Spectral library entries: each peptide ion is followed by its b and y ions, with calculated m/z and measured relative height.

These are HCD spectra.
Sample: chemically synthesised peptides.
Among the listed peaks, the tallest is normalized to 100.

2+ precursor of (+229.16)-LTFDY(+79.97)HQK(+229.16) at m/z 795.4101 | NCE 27
343.254 70 b1
376.276 57 y1
444.302 39 b2
504.334 31 y2
591.370 19 b3
624.287 16 y7^2
641.393 15 y3
706.397 100 b4
884.423 68 y4
949.427 8 b5
999.450 15 y5
1086.486 15 b6
1146.518 17 y6
1214.544 18 b7
1247.566 30 y7

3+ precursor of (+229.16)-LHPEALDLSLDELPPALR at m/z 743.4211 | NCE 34
175.119 4 y1
277.176 9 y5^2
288.203 1 y2
343.254 5 b1
353.708 21 b4^2
389.226 38 b5^2
445.768 12 b6^2
456.293 8 y4
480.313 35 b2
503.282 100 b7^2
553.346 74 y5
559.824 14 b8^2
603.340 13 b9^2
666.430 15 y6
706.409 5 b4
717.396 18 b11^2
777.446 7 b5
781.917 7 b12^2
795.472 13 y7
890.530 4 b6
910.499 24 y8
1005.557 9 b7
1023.583 9 y9
1110.615 13 y10
1118.641 3 b8
1205.673 2 b9
1223.699 3 y11
1338.726 3 y12

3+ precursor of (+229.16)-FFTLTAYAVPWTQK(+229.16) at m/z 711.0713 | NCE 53
376.276 39 y1
377.239 62 b1
504.334 21 y2
524.307 59 b2
605.382 31 y3
625.355 100 b3
738.439 39 b4
791.461 8 y4
839.486 36 b5
888.514 5 y5
910.524 11 b6

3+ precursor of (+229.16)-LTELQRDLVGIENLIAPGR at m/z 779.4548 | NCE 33
175.119 38 y1
232.140 3 y2
329.193 66 y3
343.254 36 b1
400.230 52 y4
444.302 13 b2
485.798 30 b6^2
513.314 39 y5
543.311 100 b7^2
569.833 1 y11^2
573.345 47 b3
599.853 24 b8^2
626.398 16 y6
649.388 30 b9^2
677.898 35 b10^2
686.429 26 b4
734.440 31 b11^2
740.441 42 y7
761.939 6 y14^2
798.962 43 b12^2
814.487 14 b5
825.968 4 y15^2
855.983 75 b13^2
869.484 25 y8
882.510 29 y16^2
912.525 50 b14^2
947.031 8 y17^2
969.067 27 b15^2
982.568 8 y9
997.555 31 y18^2
1004.586 27 b16^2
1039.589 41 y10
1081.623 12 b18^2
1085.615 2 b7
1138.658 15 y11
1198.699 1 b8
1251.742 20 y12
1297.768 3 b9
1354.789 2 b10
1366.769 12 y13
1467.873 1 b11

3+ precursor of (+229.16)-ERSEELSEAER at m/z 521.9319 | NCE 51
175.119 100 y1
258.161 23 b2^2
301.677 4 b3^2
304.162 7 y2
359.213 22 b1
366.198 16 b4^2
375.199 33 y3
430.719 40 b5^2
487.261 7 b6^2
504.241 11 y4
515.314 3 b2
530.777 10 b7^2
591.273 31 y5
595.299 5 b8^2
602.346 2 b3
603.291 3 y10^2
704.357 13 y6
731.389 4 b4
833.400 7 y7
860.431 10 b5
962.443 3 y8
973.515 3 b6
1049.475 5 y9
1060.547 2 b7
1189.590 2 b8

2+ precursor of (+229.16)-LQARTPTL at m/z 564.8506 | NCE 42
132.102 14 y1
233.150 32 y2
330.202 59 y3
343.254 64 b1
349.729 83 b4^2
400.253 16 b5^2
431.250 16 y4
471.313 100 b2
499.303 27 b7^2
542.350 59 b3
587.351 7 y5
658.388 18 y6
698.451 5 b4
786.447 44 y7